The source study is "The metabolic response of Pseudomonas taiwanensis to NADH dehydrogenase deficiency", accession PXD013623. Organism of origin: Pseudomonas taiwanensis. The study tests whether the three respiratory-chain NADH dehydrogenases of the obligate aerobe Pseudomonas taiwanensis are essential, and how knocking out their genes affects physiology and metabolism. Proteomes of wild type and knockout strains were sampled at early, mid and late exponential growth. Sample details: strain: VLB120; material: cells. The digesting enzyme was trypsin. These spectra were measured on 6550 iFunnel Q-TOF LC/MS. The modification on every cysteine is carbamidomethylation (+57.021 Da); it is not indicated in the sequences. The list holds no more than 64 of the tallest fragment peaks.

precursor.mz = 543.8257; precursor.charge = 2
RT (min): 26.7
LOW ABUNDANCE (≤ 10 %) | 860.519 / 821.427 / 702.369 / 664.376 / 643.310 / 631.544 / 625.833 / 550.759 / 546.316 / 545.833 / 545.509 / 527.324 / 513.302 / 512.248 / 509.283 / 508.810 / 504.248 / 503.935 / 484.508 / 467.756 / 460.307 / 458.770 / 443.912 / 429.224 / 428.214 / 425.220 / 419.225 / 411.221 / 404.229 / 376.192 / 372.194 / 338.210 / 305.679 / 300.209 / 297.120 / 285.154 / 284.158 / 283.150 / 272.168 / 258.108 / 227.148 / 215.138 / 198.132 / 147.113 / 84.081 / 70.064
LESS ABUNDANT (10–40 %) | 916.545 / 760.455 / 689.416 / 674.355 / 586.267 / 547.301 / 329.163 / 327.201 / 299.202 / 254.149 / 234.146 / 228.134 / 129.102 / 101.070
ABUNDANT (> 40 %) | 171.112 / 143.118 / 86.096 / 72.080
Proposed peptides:
1) AVGVATQLLSK [almost certain]
Monoisotopic mass: 1085.6445 Da
Precursor mass error: -7.0 ppm
Protein: Methionine synthase (metH, A0ABR6V1T7)
Neutral mass: 1085.637 Da
Stretches of unproven order: A1-V2, T6-Q7
Matched peaks: {"147.113": "y1", "234.146": "y2", "460.307": "y4", "689.416": "y6", "760.455": "y7", "916.545": "y9", "458.770": "y9^2", "171.112": "b2", "228.134": "b3", "327.201": "b4", "129.102": "y1-H2O", "143.118": "a2", "72.080": "immonium V", "84.081": "immonium K-NH3", "86.096": "immonium L/I", "101.070": "immonium Q"}